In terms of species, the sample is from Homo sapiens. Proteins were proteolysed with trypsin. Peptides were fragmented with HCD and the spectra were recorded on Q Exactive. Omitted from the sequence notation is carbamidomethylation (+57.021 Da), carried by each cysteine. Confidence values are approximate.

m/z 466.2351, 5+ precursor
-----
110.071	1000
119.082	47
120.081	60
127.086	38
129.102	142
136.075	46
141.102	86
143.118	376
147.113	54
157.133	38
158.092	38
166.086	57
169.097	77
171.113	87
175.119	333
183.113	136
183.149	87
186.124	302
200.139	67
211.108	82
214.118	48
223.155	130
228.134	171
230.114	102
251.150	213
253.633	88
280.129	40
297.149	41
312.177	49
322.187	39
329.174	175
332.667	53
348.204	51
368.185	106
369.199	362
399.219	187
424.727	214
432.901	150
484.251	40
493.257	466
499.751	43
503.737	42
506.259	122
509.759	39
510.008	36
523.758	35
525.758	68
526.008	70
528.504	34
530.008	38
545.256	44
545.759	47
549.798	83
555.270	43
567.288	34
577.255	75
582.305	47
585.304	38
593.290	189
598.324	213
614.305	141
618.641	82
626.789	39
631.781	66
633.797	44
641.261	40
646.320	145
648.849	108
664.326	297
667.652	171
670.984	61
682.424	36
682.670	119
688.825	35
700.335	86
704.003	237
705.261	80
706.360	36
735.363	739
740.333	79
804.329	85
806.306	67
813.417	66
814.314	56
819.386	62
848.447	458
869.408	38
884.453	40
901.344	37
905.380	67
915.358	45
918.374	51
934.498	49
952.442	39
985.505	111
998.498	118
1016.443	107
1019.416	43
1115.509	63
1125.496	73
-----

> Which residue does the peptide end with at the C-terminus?
The residue is arginine (R).

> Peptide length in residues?
It contains 21 residues.

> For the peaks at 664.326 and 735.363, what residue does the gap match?
The match is alanine (A): gap 71.037, residue mass 71.037.

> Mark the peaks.
  175.119 y1 +R
  312.177 y2 +H
  369.199 y3 +G
  506.259 y4 +H
  253.633 y4^2+
  593.290 y5 +S
  297.149 y5^2+
  664.326 y6 +A
  332.667 y6^2+
  735.363 y7 +A
  368.185 y7^2+
  848.447 y8 +L
  424.727 y8^2+
  985.505 y9 +H
  493.257 y9^2+
  329.174 y9^3+
  549.798 y10^2+ +L
  598.324 y11^2+ +P
  399.219 y11^3+
  648.849 y12^2+ +T
  432.901 y12^3+
  706.360 y13^2+ +D
  618.641 y17^3+
  667.652 y18^3+ +M[+15.9949]
  228.134 b2 +IN
  158.092 y1-NH3
  646.320 y6-H2O
  484.251 y9-H2O^2+
  211.108 b2-NH3
  200.139 a2
  186.124 internal NV-CO
  214.118 internal NV
  223.155 internal LH-CO
  230.114 internal AAS
  251.150 internal LH
  322.187 internal HLA
  348.204 internal PLH
  110.071 imm. H

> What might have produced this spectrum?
{"INVM[+15.9949]NRGDDTPLHLAASHGHR": "high, 99%"}

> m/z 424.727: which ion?
The peak at m/z 424.727 comes from y8^2+, that is, the last 8 residues (LAASHGHR), charge 2+.